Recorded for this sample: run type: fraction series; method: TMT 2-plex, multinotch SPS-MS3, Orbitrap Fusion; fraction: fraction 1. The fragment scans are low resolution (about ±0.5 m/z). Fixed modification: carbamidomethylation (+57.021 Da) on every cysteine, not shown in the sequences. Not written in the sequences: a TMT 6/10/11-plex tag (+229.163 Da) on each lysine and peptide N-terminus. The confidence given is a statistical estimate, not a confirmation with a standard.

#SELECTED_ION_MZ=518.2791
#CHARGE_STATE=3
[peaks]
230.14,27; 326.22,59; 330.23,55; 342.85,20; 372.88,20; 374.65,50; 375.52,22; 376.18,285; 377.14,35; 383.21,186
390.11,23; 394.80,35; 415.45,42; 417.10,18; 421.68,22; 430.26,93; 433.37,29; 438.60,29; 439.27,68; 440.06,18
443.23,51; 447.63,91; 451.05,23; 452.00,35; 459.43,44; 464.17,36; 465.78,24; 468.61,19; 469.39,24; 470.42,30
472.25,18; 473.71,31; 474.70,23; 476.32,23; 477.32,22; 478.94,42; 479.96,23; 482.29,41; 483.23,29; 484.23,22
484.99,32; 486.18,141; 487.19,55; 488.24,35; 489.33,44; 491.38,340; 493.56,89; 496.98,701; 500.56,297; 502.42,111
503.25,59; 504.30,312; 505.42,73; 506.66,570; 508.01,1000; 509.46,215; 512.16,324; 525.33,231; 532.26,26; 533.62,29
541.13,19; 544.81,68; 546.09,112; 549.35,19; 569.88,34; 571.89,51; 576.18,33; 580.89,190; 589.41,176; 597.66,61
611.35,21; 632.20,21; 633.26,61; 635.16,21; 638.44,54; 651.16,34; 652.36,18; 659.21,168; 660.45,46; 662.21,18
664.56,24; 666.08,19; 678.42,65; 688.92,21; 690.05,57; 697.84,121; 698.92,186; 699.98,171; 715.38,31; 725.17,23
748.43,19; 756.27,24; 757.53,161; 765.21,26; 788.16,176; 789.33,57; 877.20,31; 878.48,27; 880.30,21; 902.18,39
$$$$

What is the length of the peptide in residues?
Number of residues: 9.

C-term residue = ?
Lysine (K).

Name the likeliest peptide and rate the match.
ANMLENM[Oxidation]QK
Confidence: confident

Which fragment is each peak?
[(376.18, "y1 +K"), (651.16, "y3 +M[Oxidation]Q"), (765.21, "y4 +N"), (383.21, "y4++"), (447.63, "y5++ +E"), (546.09, "b3 +ANM"), (659.21, "b4 +L"), (788.16, "b5 +E"), (525.33, "b7++ +NM[Oxidation]"), (589.41, "b8++ +Q"), (486.18, "y2-H2O"), (504.30, "y2 or y6++"), (512.16, "parent-H2O+++"), (377.14, "y1 iso1"), (789.33, "b5 iso1")]

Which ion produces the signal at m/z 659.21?
The ion b4 gives the peak at m/z 659.21; it corresponds to the first 4 residues (ANML), charge 1+.